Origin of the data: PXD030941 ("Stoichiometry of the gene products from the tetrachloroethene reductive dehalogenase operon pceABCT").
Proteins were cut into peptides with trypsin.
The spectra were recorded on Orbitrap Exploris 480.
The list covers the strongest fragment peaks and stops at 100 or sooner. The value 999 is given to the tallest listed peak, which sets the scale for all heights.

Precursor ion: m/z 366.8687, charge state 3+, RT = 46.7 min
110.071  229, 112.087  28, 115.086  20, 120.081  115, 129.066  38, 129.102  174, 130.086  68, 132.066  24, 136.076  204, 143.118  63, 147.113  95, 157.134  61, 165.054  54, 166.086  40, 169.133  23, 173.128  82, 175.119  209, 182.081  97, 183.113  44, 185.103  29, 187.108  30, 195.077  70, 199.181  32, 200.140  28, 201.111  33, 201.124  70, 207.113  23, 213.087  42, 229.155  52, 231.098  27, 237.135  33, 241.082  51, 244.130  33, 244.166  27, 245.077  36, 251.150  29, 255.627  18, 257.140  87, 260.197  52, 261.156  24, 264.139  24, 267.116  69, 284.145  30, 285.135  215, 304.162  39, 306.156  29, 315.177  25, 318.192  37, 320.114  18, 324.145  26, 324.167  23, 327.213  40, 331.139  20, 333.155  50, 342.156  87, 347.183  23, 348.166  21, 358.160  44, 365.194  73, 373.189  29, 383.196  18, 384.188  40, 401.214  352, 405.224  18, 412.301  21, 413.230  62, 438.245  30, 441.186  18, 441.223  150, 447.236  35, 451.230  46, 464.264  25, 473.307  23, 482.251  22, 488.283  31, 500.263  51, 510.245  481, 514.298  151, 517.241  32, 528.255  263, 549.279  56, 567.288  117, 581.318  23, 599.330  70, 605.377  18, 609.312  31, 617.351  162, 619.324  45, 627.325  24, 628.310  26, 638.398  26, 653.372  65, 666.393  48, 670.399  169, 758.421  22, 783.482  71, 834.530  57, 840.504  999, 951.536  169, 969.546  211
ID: EEGIRLPER, high
Mods: none
Formula: C46H79N15O16
Monoisotopic mass: 1097.5829 Da
Error: +1.2 ppm
Explained intensity: 36%
Bonds covered: 8 of 8
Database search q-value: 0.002
Fragment matches:
- y7+, 840.504
- y3+, 401.214
- y8+, 969.546
- y1+, 175.119
- y8-H2O+, 951.536
- y5+, 670.399
- y4+, 514.298
- b5-H2O+, 567.288
- y6+, 783.482
- y5-NH3+, 653.372
- b2-H2O+, 241.082
- internal GIR, 327.213
- y3-NH3+, 384.188
- y2+, 304.162
- y3++, 201.111
- b5-H2O++, 284.145
- imm R-NH3, 112.087
- a2+, 231.098